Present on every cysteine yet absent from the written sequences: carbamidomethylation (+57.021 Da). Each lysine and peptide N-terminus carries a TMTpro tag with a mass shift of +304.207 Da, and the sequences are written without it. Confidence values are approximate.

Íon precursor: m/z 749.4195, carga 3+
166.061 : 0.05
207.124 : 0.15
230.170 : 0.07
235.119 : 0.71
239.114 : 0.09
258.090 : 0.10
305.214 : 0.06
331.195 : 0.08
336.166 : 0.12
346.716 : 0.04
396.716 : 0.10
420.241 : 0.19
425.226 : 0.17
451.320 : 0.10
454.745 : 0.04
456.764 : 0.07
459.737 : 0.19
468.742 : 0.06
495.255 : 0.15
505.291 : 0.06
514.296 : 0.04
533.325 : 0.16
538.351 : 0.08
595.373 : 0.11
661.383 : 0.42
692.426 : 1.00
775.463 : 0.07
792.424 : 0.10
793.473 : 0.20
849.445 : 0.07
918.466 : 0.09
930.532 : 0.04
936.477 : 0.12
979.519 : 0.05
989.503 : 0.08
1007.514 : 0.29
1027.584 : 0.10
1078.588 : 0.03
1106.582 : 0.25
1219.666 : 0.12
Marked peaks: 207.124 is PH-28 internal; 235.119 is PH internal; 239.114 is HT internal; 305.214 is intact tag; 336.166 is PHT internal; 346.716 is y4^2; 420.241 is b1; 451.320 is y1; 456.764 is y6-18^2; 505.291 is y7-18^2; 514.296 is y7^2; 533.325 is b2; 538.351 is y2; 595.373 is y3; 661.383 is b3; 692.426 is y4; 775.463 is y5-18; 792.424 is b4; 793.473 is y5; 849.445 is b5; 918.466 is b6-18; 930.532 is y6; 936.477 is b6; 979.519 is a7; 989.503 is b7-18; 1007.514 is b7; 1027.584 is y7; 1078.588 is a8; 1106.582 is b8; 1219.666 is b9
Putative peptide: DIQMGSAVLPHTPGSK
Chance of being right: 0.99
Modified residues: only the fixed ones
Theoretical neutral mass: 2245.2386 Da
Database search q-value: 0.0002
Protein match: Receptor-type tyrosine-protein phosphatase zeta (Ptprz1, Q62656)
Location: 1524-1539
Taxon: Rattus norvegicus

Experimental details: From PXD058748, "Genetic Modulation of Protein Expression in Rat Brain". The biological material was derived from Rattus norvegicus. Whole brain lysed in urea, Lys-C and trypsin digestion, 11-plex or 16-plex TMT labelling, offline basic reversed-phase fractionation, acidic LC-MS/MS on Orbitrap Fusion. Sample conditions: material: whole brain. For digestion, trypsin was used. Spectra were acquired by HCD fragmentation; the instrument was Orbitrap Fusion.